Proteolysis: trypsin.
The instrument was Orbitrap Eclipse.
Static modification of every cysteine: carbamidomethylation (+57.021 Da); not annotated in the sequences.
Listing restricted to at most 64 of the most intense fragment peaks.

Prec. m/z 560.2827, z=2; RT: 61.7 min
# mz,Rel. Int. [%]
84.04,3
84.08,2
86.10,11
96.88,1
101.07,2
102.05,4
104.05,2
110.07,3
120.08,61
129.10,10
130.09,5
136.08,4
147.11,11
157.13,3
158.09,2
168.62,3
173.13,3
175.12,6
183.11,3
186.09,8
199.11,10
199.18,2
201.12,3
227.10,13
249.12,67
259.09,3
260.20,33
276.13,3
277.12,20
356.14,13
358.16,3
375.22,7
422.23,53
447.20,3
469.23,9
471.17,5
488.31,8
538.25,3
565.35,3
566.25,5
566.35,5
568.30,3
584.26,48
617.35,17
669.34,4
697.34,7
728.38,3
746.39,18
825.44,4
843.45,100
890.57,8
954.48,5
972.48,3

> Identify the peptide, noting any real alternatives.
FEPEELDLK (prob. 99%)

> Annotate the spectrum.
y1+ = 147.11; y2+ = 260.20; y3+ = 375.22; y4+ = 488.31; y5+ = 617.35; y6+ = 746.39; y7+ = 843.45; y7++ = 422.23; b2+ = 277.12; y1-H2O+ = 129.10; y1-NH3+ = 130.09; y6-H2O+ = 728.38; y7-H2O+ = 825.44; y8-H2O+ = 954.48; a2+ = 249.12; int(EP-CO) = 199.11; int(EP) = 227.10; int(EPE) = 356.14; int(ELD) = 358.16; int(PEEL) = 469.23; int(PEELD) = 584.26; int(PEELDL) = 697.34; E-H2O immonium = 84.04; K-NH3 immonium = 84.08; L/I immonium = 86.10; E immonium = 102.05; F immonium = 120.08